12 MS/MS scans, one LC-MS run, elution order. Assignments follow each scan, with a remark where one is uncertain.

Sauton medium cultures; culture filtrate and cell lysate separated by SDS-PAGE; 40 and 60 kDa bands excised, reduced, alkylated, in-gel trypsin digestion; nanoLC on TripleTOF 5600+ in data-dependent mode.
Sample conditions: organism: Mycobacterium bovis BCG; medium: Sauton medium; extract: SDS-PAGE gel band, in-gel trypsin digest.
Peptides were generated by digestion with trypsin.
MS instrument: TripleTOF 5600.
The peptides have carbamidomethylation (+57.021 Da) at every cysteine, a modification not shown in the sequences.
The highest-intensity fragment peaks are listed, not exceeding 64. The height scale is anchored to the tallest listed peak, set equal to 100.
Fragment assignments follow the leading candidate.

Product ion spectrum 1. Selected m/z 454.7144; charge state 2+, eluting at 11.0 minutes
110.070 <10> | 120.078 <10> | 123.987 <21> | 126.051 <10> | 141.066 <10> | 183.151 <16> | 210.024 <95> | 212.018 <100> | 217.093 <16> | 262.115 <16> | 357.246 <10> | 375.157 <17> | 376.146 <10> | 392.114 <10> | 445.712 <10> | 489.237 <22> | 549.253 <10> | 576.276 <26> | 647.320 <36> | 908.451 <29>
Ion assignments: y4 at 489.237, y5 at 576.276, y6 at 647.320, b2 at 262.115, parent-H2O^2 at 445.712, F immonium at 120.078
Top hit: FNASEQGR - 0.80; else something unlisted - 0.20
Neutral mass: 907.414 Da

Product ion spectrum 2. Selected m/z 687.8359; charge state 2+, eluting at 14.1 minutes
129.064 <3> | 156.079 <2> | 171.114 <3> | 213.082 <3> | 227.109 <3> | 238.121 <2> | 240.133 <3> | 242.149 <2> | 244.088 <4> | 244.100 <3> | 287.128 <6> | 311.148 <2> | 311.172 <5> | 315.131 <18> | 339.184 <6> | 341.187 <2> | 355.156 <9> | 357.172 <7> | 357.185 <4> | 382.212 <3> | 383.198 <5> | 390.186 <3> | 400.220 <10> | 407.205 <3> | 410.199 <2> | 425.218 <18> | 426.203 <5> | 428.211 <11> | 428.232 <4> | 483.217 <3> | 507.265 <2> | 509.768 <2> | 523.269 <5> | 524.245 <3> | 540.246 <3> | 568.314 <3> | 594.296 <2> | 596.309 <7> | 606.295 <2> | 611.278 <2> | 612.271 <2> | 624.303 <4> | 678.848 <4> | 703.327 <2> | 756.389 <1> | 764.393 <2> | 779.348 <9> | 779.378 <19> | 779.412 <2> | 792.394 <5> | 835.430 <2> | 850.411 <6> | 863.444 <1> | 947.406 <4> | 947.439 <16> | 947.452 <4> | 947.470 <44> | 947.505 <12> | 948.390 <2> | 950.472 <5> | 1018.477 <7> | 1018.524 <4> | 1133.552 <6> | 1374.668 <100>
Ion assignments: y1 at 156.079, y4 at 425.218, y5 at 540.246, y6 at 611.278, y8 at 779.378, y8^2 at 390.186, y9 at 850.411, y10 at 947.452, y11 at 1018.477, b2 at 171.114, b3 at 242.149, b4 at 357.172, b5 at 428.211, b7 at 596.309, b9 at 764.393, b10 at 835.430, b11 at 950.472, y4-H2O at 407.205, b5-H2O at 410.199, b6-H2O at 507.265, a5 at 400.220, parent at 1374.668, internal-APA at 240.133, internal-APAA at 311.172, internal-GADA at 315.131
Top hit: IGADAPAPAADPTAH - 0.99
Mass error: -0.2 ppm; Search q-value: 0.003; Neutral mass: 1373.657 Da; Termini: one end was not made by the enzyme; Order taken from the database: I1-G2, P8-A9, P12-A14

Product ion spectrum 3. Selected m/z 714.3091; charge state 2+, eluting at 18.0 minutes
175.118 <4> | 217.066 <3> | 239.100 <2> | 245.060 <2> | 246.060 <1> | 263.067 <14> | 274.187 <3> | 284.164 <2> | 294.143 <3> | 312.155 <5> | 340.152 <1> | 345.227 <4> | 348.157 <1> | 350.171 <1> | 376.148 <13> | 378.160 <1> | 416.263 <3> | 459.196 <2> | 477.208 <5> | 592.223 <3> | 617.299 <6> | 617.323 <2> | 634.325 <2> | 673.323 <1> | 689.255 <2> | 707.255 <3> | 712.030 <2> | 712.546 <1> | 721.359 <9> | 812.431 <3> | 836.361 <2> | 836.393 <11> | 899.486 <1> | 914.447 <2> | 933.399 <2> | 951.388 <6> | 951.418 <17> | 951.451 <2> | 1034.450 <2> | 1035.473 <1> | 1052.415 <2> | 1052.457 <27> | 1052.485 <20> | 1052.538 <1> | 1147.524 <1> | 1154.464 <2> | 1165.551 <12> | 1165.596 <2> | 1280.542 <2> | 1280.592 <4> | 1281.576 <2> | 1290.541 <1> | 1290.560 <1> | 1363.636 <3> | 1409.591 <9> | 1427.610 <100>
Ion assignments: y1 at 175.118, y2 at 274.187, y3 at 345.227, y4 at 416.263, y5 at 634.325, y6 at 721.359, y7 at 836.393, y8 at 951.418, y9 at 1052.457, y10 at 1165.551, y11 at 1280.592, b2 at 263.067, b3 at 376.148, b4 at 477.208, b5 at 592.223, b6 at 707.255, y5-NH3 at 617.299, y8-H2O at 933.399, y9-H2O at 1034.450, y10-H2O at 1147.524, b2-H2O at 245.060, b3-CH4SO at 312.155, b4-H2O at 459.196, b6-H2O at 689.255, a3 at 348.157, parent at 1427.610
Top hit: M(+15.99)DLTDDSW(+31.99)AAVR - 0.90
Mass error: +0.1 ppm; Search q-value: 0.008; Neutral mass: 1426.604 Da; Order taken from the database: none

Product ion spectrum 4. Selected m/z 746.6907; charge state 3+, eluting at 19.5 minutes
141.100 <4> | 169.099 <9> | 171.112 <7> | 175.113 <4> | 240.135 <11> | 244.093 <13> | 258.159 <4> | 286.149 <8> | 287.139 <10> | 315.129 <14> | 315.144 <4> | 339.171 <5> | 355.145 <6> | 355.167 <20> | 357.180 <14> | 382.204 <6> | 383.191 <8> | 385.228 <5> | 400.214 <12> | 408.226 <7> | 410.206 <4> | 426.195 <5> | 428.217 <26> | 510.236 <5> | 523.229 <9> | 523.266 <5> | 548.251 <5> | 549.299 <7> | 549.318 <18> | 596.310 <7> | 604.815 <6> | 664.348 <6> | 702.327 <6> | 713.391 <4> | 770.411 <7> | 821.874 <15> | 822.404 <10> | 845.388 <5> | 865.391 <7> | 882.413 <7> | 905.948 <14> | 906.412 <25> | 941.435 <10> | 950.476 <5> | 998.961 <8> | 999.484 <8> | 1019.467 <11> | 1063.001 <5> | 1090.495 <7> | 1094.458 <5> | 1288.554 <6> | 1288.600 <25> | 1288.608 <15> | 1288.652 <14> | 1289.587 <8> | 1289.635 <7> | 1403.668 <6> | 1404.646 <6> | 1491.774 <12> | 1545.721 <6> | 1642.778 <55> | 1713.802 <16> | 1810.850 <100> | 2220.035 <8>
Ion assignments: y5 at 549.318, y6 at 664.348, y7 at 882.413, y8 at 1019.467, y8^2 at 510.236, y9 at 1090.495, y11 at 1288.608, y12^2 at 702.327, y14 at 1545.721, y15 at 1642.778, y15^2 at 821.874, y16 at 1713.802, y17 at 1810.850, y18^2 at 941.435, y19^2 at 998.961, y21^2 at 1063.001, b2 at 171.112, b4 at 357.180, b5 at 428.217, b7 at 596.310, b11 at 950.476, b17^2 at 845.388, y7-NH3 at 865.391, b4-H2O at 339.171, b5-H2O at 410.206, internal-AP at 169.099, internal-APA at 240.135, internal-GAD at 244.093, internal-GADA at 315.129, internal-PAPAA at 408.226
Top hit: IGADAPAPAADPTAHW(+31.99)DGAVFR - 0.90
Mass error: +0.1 ppm; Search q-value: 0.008; Neutral mass: 2237.050 Da; Order taken from the database: P12-T13, G18-R22

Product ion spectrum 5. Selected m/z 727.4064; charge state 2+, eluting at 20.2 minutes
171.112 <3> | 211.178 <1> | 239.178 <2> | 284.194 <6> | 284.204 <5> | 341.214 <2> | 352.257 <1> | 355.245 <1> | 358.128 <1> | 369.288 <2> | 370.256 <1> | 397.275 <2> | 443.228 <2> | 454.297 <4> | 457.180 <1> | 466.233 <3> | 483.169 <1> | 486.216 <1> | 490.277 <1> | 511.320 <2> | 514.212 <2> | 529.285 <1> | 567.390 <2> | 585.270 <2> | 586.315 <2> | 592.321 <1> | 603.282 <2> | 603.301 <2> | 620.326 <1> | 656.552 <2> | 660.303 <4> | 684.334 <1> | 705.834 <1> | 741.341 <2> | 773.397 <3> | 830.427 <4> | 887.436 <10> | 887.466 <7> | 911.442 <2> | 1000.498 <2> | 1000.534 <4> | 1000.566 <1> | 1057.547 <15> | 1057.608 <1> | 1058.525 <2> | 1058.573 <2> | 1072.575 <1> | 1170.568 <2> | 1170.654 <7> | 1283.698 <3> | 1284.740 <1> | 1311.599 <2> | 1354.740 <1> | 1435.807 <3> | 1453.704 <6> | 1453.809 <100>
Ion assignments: y4 at 466.233, y5 at 603.301, y6 at 660.303, y7 at 773.397, y8 at 830.427, y9 at 887.436, y10 at 1000.534, y11 at 1057.547, y11^2 at 529.285, y13 at 1283.698, y14 at 1354.740, b2 at 171.112, b3 at 284.194, b4 at 397.275, b5 at 454.297, b6 at 567.390, a4 at 369.288, parent at 1453.809, internal-IGLG at 341.214
Top hit: VAIIGLGGLGHM(+31.99)GVK - 0.80; else something unlisted - 0.20
Neutral mass: 1452.798 Da

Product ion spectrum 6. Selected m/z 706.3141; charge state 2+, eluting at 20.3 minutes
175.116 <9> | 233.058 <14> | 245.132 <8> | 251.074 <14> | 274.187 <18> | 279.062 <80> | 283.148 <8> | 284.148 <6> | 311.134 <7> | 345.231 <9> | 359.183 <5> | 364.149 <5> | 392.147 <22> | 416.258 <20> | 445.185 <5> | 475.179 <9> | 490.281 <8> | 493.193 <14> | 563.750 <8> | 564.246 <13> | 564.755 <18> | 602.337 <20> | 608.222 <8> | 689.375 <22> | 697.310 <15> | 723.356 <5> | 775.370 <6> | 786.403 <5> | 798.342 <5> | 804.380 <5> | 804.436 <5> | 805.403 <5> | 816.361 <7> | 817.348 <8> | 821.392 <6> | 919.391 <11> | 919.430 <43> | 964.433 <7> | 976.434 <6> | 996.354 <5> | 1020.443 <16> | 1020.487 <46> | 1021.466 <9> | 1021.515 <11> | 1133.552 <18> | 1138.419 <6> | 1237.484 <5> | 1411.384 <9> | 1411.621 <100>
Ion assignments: y1 at 175.116, y2 at 274.187, y3 at 345.231, y4 at 416.258, y5 at 602.337, y6 at 689.375, y7 at 804.380, y8 at 919.430, y9 at 1020.487, y10 at 1133.552, b2 at 279.062, b3 at 392.147, b4 at 493.193, b5 at 608.222, b8 at 996.354, b10 at 1138.419, b11 at 1237.484, y7-H2O at 786.403, b4-H2O at 475.179, a2 at 251.074, a3 at 364.149, parent-H2O^2 at 697.310
Top hit: M(+31.99)DLTDDSWAAVR - 0.90
Mass error: +3.6 ppm; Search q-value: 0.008; Neutral mass: 1410.614 Da; Order taken from the database: M1-D2

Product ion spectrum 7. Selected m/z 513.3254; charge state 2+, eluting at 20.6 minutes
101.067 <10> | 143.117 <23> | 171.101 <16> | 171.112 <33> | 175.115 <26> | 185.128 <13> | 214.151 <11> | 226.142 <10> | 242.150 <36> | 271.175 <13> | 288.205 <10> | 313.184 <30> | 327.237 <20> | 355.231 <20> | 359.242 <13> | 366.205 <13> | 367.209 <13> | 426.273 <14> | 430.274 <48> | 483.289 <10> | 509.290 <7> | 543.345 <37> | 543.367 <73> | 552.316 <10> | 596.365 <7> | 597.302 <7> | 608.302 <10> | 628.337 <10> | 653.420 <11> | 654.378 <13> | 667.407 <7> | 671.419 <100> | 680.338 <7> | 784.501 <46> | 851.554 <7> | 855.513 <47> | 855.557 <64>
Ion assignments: y2 at 288.205, y3 at 359.242, y4 at 430.274, y5 at 543.367, y6 at 671.419, y7 at 784.501, y8 at 855.557, b2 at 171.112, b3 at 242.150, b4 at 355.231, b5 at 483.289, b7 at 667.407, y2-NH3 at 271.175, a2 at 143.117, a3 at 214.151, a4 at 327.237, internal-AL at 185.128, internal-ALQ at 313.184, internal-ALQI at 426.273
Top hit: AVALQIAALR - 0.99
Mass error: -3.0 ppm; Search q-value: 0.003; Neutral mass: 1024.636 Da; Termini: one end was not made by the enzyme; Order taken from the database: A1-V2, L9-R10

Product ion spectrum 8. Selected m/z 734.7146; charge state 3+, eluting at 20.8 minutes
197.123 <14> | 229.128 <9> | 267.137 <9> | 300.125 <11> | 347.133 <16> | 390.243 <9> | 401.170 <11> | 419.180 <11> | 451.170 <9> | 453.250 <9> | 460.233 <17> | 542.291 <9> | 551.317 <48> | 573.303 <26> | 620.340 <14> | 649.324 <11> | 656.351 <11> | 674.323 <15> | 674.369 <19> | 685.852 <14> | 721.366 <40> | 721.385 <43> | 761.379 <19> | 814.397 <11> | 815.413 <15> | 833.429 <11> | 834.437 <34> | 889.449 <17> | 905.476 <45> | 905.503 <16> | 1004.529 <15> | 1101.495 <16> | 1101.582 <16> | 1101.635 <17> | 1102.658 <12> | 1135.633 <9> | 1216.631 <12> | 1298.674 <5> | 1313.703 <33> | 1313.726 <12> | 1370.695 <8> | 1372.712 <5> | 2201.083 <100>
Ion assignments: y7 at 721.366, y8 at 834.437, y9 at 905.503, y9^2 at 453.250, y11 at 1101.635, y11^2 at 551.317, y12 at 1216.631, y13 at 1313.703, y14 at 1370.695, y14^2 at 685.852, y15^2 at 721.385, y17^2 at 815.413, b3 at 347.133, b5 at 573.303, b7 at 761.379, b9 at 889.449, b6-H2O at 656.351, b8-H2O at 814.397
Top hit: M(+15.99)AQIITSAGPDPVAITTESVGK - 0.90
Mass error: -1.4 ppm; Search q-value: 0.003; Neutral mass: 2201.122 Da; Termini: one end was not made by the enzyme; Order taken from the database: M1-Q3, T6-S7, P12-V13, T16-K22

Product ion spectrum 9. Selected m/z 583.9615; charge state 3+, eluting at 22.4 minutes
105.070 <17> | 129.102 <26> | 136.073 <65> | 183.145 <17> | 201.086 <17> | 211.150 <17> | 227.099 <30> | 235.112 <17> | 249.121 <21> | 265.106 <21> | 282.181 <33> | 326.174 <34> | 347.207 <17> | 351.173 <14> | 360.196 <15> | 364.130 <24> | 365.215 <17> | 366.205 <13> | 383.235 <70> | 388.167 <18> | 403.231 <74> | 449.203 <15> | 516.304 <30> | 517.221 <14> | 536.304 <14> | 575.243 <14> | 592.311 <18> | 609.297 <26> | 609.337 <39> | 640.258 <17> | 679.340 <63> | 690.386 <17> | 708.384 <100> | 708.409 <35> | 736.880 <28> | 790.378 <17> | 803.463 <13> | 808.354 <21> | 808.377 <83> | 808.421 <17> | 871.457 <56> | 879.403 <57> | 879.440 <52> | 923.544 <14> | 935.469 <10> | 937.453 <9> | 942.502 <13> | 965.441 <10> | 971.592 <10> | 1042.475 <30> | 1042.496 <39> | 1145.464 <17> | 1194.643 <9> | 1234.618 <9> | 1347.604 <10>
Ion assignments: y4 at 403.231, y5 at 516.304, y6 at 679.340, y7 at 808.377, y8 at 879.440, y9 at 1042.496, b3 at 282.181, b4 at 383.235, b7 at 708.384, b8 at 871.457, b9 at 942.502, y1-H2O at 129.102, y7-H2O at 790.378, b4-H2O at 365.215, b7-H2O at 690.386, internal-AE at 201.086, internal-PEV at 326.174, Y immonium at 136.073
Top hit: PIATPEVYAEM(+31.99)LGQAK - 0.85; else something unlisted - 0.15
Mass error: -1.6 ppm; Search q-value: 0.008; Neutral mass: 1748.863 Da; Order taken from the database: P1-A3, P5-V7, G13-K16

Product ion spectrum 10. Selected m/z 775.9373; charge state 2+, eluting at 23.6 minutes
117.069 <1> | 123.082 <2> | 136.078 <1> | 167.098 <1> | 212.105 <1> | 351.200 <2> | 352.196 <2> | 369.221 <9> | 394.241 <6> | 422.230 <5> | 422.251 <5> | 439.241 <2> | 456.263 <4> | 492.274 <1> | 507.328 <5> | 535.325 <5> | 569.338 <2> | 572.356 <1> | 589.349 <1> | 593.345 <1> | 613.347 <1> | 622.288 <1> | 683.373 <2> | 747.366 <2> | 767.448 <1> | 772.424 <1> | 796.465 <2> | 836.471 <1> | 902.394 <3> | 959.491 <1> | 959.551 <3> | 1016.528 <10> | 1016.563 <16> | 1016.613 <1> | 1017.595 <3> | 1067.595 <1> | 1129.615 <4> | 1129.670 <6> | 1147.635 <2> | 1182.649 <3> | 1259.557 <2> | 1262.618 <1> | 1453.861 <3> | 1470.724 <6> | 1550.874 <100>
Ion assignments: y3 at 369.221, y4 at 456.263, y5 at 569.338, y6 at 683.373, y7 at 796.465, y9 at 1016.563, y10 at 1129.615, b3 at 212.105, b6 at 535.325, b12 at 1182.649, y3-NH3 at 352.196, y11-NH3^2 at 613.347, a6 at 507.328, parent at 1550.874, Y immonium at 136.078
Top hit: PGGPIIGYLNLSPPR - 0.99
Mass error: -1.0 ppm; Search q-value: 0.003; Neutral mass: 1549.860 Da; Order taken from the database: P1-G3, P4-I5, G7-Y8, P13-R15

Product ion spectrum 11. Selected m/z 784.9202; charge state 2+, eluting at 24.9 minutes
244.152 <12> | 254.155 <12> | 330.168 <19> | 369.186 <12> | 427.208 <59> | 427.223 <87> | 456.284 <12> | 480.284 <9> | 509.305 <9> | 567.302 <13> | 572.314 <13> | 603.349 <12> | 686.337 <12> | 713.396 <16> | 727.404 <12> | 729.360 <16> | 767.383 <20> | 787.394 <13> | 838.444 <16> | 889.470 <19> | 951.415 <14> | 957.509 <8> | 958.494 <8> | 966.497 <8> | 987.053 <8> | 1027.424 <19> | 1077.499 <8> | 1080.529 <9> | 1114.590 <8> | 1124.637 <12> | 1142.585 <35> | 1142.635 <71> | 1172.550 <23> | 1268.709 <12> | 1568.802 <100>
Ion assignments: y3 at 330.168, y4 at 427.223, y8 at 767.383, y9 at 838.444, y11 at 966.497, b5 at 456.284, b6 at 603.349, b10 at 889.470, b13 at 1142.635, b3-H2O at 254.155, b8-H2O at 713.396, b13-H2O at 1124.637
Top hit: GTLALFGAASGPVPPVD - 0.90
Mass error: +0.8 ppm; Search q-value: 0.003; Neutral mass: 1567.826 Da; Termini: one end was not made by the enzyme; Order taken from the database: G1-L5, G7-A8, G11-V13, P15-D17

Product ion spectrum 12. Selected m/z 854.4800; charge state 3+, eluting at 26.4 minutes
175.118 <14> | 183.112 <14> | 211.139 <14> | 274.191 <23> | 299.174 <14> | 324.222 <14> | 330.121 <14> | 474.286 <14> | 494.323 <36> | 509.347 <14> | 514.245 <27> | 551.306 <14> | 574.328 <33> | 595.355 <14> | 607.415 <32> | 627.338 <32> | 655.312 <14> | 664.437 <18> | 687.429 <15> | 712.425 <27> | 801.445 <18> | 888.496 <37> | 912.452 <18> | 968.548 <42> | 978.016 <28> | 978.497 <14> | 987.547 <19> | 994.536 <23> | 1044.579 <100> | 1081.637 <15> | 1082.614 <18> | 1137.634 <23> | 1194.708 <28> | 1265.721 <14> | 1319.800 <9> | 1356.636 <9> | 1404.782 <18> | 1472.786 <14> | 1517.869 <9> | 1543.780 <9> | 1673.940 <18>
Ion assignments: y1 at 175.118, y5 at 574.328, y6 at 687.429, y7 at 801.445, y8 at 888.496, y9 at 987.547, y10 at 1044.579, y14 at 1472.786, y15 at 1543.780, y20^2 at 978.016, b6 at 607.415, b7 at 664.437, b16 at 1517.869, b18 at 1673.940
Top hit: VAPILLGGPVTAVDDVGVSNITNALR - 0.90
Mass error: -1.7 ppm; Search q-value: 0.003; Neutral mass: 2560.418 Da; Termini: one end was not made by the enzyme; Order taken from the database: V1-L6, G8-T11, V13-V16, T22-L25